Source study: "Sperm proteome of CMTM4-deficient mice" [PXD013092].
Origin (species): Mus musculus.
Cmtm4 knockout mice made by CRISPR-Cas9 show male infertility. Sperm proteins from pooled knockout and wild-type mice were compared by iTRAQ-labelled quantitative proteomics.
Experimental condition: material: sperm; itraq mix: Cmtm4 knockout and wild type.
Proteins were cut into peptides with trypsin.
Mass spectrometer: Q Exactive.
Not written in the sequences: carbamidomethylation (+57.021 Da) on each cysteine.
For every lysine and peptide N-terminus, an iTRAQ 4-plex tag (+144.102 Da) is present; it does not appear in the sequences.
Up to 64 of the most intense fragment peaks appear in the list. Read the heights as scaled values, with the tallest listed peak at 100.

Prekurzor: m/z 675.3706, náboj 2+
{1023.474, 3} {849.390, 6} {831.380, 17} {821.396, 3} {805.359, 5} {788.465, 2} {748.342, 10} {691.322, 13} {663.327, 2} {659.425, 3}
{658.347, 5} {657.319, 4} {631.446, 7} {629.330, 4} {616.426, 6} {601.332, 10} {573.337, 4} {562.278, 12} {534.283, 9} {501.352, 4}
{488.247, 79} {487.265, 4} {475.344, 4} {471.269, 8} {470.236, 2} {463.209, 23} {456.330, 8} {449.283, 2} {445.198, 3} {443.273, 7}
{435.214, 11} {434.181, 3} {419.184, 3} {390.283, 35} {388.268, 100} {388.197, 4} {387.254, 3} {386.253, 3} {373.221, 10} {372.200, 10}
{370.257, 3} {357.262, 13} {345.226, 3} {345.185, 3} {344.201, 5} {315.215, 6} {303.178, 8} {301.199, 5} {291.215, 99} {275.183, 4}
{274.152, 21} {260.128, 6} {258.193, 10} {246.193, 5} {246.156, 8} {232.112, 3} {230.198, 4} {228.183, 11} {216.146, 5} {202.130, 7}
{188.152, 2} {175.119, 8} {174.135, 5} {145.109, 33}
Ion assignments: 145.109 is tag ion | 174.135 is a1 | 202.130 is b1 | 275.183 is a2 | 291.215 is y1 | 303.178 is b2 | 370.257 is y2-H2O | 388.268 is y2 | 435.214 is a3 | 445.198 is b3-H2O | 463.209 is b3 | 501.352 is y3 | 534.283 is a4 | 562.278 is b4 | 659.425 is y5 | 663.327 is a5 | 691.322 is b5 | 748.342 is b6 | 788.465 is y6 | 821.396 is a7 | 831.380 is b7-H2O | 849.390 is b7
Proposed peptides:
  GTCVEGTIPK	99%
Molecular formula: C52[13C]6H100N14[15N]2O18S | Calculated monoisotopic mass: 1348.7264 Da | Precursor error: +0.2 ppm | Cleavages seen: 9 of 9 | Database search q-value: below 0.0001 | Protein's organism: Mus musculus | Measured neutral mass: 1348.727 Da | Residues the ladder does not order: none